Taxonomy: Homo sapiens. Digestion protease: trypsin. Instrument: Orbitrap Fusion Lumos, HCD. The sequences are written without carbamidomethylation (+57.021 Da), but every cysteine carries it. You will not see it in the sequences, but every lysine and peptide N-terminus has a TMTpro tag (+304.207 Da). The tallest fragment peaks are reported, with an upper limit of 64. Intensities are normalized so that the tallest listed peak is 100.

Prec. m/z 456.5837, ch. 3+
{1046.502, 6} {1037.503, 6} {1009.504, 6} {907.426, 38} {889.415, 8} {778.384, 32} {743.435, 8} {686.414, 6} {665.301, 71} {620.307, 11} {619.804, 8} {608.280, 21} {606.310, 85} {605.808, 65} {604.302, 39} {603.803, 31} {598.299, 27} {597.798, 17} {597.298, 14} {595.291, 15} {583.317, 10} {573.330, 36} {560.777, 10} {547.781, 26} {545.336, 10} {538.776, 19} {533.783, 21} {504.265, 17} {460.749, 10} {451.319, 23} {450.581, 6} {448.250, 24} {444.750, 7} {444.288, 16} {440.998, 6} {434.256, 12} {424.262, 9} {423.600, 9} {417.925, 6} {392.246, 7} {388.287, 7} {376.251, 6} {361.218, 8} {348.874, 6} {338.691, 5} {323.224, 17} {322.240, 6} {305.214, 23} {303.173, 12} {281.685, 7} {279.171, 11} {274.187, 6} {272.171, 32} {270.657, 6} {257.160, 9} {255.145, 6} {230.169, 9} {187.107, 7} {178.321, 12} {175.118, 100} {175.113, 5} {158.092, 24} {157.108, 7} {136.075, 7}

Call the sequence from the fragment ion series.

For the precursor at m/z 456.5837 in charge state 3+, the neutral mass is 1366.729 Da.

Start at 19.018 (water plus a proton) and follow the y series from the C-terminus:
y1 175.118: +156.100 = R
y2 274.187: +99.069 = V
y3 361.218: +87.031 = S
y4 448.250: +87.032 = S
y5 608.280: +160.030 = C(+57.02)
y6 665.301: +57.021 = G
y7 778.384: +113.083 = L/I
y8 907.426: +129.042 = E
Subtracting the last y ion from MH+: 460.31 = R with the terminal +304.21

The spectrum is assigned to RELGCSSVR, calculated mass 1366.731 Da. Telling L from I takes more than these masses.

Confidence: high
Marked peaks: 175.118 y1+, 274.187 y2+, 361.218 y3+, 448.250 y4+, 608.280 y5+, 665.301 y6+, 778.384 y7+, 907.426 y8+, 460.749 b5++, 504.265 b6++, 547.781 b7++, 157.108 y1-H2O+, 158.092 y1-NH3+, 257.160 y2-NH3+, 889.415 y8-H2O+, 573.330 b2-NH3+, 686.414 b3-NH3+, 743.435 b4-NH3+, 538.776 b7-H2O++, 450.581 precursor-H2O+++, 187.107 internal-SV, 305.214 tag ion